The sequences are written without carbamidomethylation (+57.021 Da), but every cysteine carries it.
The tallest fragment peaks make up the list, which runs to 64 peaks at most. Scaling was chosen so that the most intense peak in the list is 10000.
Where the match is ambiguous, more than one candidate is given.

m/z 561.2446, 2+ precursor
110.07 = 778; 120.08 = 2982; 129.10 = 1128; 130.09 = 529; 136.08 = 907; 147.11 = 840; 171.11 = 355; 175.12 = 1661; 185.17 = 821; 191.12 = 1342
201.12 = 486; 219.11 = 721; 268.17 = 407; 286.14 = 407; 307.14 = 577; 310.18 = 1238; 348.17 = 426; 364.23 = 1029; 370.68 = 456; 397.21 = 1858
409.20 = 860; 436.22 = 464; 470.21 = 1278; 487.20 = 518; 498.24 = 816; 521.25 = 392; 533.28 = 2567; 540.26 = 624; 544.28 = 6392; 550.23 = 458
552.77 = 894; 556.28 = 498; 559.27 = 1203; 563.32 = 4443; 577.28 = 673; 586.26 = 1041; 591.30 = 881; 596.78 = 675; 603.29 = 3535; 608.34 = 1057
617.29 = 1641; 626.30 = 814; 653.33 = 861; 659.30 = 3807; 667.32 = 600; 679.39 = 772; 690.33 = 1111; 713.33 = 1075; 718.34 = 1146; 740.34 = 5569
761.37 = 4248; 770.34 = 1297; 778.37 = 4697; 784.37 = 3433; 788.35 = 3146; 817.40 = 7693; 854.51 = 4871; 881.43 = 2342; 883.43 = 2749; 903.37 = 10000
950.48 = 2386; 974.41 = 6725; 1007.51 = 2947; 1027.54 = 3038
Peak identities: 147.11 = y1 +K | 310.18 = y2 +Y | 397.21 = y3 +S | 544.28 = y4 +F | 659.30 = y5 +N[Deamidated] | 788.35 = y6 +E | 903.37 = y7 +D | 974.41 = y8 +A | 219.11 = b2 +FA | 129.10 = y1-H2O | 130.09 = y1-NH3 | 770.34 = y6-H2O | 191.12 = a2 | 120.08 = imm. F | 136.08 = imm. Y
Candidates:
#1 FADEN[Deamidated]FSYK, confident, 99%
Modified residues: deamidation on N5
Theoretical neutral mass: 1120.4713 Da
Mass error: +3.0 ppm
Backbone bonds with an ion: 8 of 8
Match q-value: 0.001
Protein: peptidylprolyl isomerase (BN1205_043590, B9Q019)
Protein's organism: Toxoplasma gondii
Precursor neutral mass: 1120.475 Da
Order not fixed by the main ion series: none

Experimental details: Species listed for the study: Homo sapiens and Toxoplasma gondii RH. Sample conditions: strain: RH AP2XII-1 mAID / AP2XI-2 mAID; material: infected human foreskin fibroblast cells; genotype: AP2XII-1 and AP2XI-2 conditional double knockdown (auxin-inducible degron); treatment: indole-3-acetic acid (AP2 depletion); time: 48 h; medium: DMEM with 10% fetal bovine serum. Digestion of the proteins employed trypsin. MS/MS acquired on Q Exactive HF.